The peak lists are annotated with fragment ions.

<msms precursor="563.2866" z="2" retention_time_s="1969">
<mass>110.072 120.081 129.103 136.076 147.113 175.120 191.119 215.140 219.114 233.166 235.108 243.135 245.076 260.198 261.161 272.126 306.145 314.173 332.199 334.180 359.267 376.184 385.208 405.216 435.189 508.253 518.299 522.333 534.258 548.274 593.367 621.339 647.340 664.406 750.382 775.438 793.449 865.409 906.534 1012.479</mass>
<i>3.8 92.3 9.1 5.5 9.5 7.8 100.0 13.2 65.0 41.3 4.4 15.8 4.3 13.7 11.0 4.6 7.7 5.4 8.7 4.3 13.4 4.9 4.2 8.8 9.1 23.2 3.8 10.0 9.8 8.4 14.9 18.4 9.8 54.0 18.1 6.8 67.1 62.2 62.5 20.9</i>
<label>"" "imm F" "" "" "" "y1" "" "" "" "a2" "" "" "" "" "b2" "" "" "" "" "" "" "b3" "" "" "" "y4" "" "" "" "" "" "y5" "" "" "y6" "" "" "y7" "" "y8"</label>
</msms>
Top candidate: LFDELGFER, probability 99%
Modified residues: none; Calculated monoisotopic mass: 1124.5502 Da; Precursor error: +7.5 ppm; Backbone bonds with an ion: 6 of 8; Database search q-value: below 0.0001; Species: Methanococcus maripaludis; Neutral mass: 1124.559 Da; Order not shown by the fragments: G6-E8
Likely also present: AFLEAAYVLK (2+), giving 147.11 -> y1; 219.11 -> b2; 260.20 -> y2; 332.20 -> b3; 359.27 -> y3; 522.33 -> y4; 593.37 -> y5; 664.41 -> y6; 793.45 -> y7; 906.53 -> y8

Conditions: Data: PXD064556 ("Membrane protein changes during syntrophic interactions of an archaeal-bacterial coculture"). Species listed for the study: Nitratidesulfovibrio vulgaris str. Hildenborough and Methanococcus maripaludis S2. Recorded for this sample: material: whole cells; medium: CCMA medium, anaerobic, 37 °C; time: stationary phase. Digestion: trypsin. Mass spectrometer: Orbitrap Exploris 480. Fragmentation method: HCD.